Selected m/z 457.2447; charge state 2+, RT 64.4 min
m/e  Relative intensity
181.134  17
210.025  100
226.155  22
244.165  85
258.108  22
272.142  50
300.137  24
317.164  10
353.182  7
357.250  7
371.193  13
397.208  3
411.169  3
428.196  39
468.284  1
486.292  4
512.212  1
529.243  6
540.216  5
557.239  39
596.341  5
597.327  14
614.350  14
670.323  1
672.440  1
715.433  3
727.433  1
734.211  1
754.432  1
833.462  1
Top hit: [+26.0157]-C[+57.0215]LQEIPK
Conf.: 90%
Monoisotopic mass: 912.4739 Da
Mass error: +1.0 ppm
Intensity explained: 72%
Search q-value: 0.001
Order not shown by the fragments: P6-K7
Interpreted peaks: 244.165 = y2 | 357.250 = y3 | 486.292 = y4 | 614.350 = y5 | 727.433 = y6 | 300.137 = b2 | 428.196 = b3 | 557.239 = b4 | 670.323 = b5 | 226.155 = y2-H2O | 468.284 = y4-H2O | 596.341 = y5-H2O | 597.327 = y5-NH3 | 411.169 = b3-NH3 | 540.216 = b4-NH3 | 272.142 = a2 | 529.243 = a4 | 258.108 = internal QE | 353.182 = internal LQE-H2O | 371.193 = internal LQE

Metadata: Organism: Salmo salar. Experimental condition: material: blood plasma. Digestion of the proteins employed trypsin. Mass spectrometer used: Q Exactive.